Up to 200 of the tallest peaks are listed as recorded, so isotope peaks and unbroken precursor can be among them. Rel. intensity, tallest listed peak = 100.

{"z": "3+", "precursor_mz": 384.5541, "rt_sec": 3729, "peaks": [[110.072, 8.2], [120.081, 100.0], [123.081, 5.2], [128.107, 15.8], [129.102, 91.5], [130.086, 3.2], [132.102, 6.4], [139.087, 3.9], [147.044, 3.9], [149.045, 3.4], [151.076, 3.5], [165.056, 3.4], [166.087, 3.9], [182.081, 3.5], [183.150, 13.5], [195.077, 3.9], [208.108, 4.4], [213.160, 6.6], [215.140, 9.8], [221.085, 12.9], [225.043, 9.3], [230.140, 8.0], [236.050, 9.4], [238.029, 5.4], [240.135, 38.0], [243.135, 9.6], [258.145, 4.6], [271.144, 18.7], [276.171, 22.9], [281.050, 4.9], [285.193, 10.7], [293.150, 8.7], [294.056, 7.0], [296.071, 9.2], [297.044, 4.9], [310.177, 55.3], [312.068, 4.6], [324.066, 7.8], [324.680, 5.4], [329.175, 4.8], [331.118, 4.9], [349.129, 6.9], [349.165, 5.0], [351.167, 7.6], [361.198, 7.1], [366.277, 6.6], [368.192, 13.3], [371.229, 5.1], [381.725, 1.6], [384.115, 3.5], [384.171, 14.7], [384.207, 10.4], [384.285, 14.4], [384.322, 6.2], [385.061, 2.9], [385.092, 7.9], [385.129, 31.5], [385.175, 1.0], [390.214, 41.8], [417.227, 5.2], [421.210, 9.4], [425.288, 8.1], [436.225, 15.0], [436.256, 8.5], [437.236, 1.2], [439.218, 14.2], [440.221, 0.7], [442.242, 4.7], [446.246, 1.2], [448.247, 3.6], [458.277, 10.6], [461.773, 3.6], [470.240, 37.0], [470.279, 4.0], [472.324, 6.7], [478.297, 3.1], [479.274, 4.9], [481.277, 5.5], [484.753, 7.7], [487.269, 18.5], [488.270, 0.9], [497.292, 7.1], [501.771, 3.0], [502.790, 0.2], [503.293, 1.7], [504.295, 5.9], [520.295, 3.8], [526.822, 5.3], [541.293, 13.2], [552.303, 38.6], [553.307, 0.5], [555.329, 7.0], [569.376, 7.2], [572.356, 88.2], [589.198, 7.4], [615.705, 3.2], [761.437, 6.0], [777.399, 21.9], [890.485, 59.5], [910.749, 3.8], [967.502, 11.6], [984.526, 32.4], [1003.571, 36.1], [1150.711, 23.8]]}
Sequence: FKNPIIEKY
Confidence: very high, 99%
Also possible: -
Elemental formula: C56H86N12O14
Monoisotopic mass: 1150.6386 Da
Mass error: +1.6 ppm
Intensity explained: 28%
Protein: 2'-5'-oligoadenylate synthase 1 (OAS1, P00973)
Location: 278-286
Species: Homo sapiens
Annotated peaks:
* 120.081 = Imm-F
* 310.177 = y2
* 390.214 = b3
* 552.303 = y4
* 470.240 = b4-NH3
* 276.171 = b2
* 487.269 = b4
* 439.218 = y3
* 421.210 = y3-H2O
* 293.150 = y2-NH3
* 324.680 = y5-NH3++
* 371.229 = int IEK
* 182.081 = y1
* 381.725 = y6++
* 488.270 = b4 isotope
* 440.221 = y3 isotope
* 553.307 = y4 isotope
* 502.790 = y8++

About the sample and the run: Sample organism: Homo sapiens. The sample: material: primary tumor tissue (colon); clinical group: colorectal adenocarcinoma; extract: HLA class I peptides (W6/32 immunoprecipitation). The peptides were analyzed without enzymatic digestion. Data acquired on Orbitrap Ascend.